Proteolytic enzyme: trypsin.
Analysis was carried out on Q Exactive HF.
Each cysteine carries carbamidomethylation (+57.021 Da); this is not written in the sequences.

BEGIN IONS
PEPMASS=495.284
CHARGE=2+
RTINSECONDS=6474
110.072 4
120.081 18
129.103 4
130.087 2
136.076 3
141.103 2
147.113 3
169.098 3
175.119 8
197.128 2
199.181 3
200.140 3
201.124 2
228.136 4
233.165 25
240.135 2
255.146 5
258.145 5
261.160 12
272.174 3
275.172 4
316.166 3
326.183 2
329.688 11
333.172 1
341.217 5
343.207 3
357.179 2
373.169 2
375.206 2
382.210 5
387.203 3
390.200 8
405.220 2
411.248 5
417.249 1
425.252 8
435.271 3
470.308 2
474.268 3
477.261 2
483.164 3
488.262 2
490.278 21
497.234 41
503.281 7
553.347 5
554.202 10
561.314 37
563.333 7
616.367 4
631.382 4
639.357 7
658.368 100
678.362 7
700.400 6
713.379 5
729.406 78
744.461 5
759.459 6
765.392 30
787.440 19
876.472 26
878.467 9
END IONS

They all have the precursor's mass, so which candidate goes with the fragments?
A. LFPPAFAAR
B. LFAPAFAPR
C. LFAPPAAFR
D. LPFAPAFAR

Pick B, LFAPAFAPR.

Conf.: confident
Annotation:
- 658.368: y6
- 729.406: y7
- 561.314: y5
- 876.472: y8
- 233.165: a2
- 490.278: y4
- 120.081: imm F
- 261.160: b2
- 329.688: y6 2+
- 175.119: y1
- 255.146: y2-NH3
- 387.203: int. FAPA
- 343.207: y3
- 316.166: int. FAP
- 272.174: y2
- 169.098: int. AP
- 240.135: int. APA
- 326.183: y3-NH3
- 141.103: int. AP-CO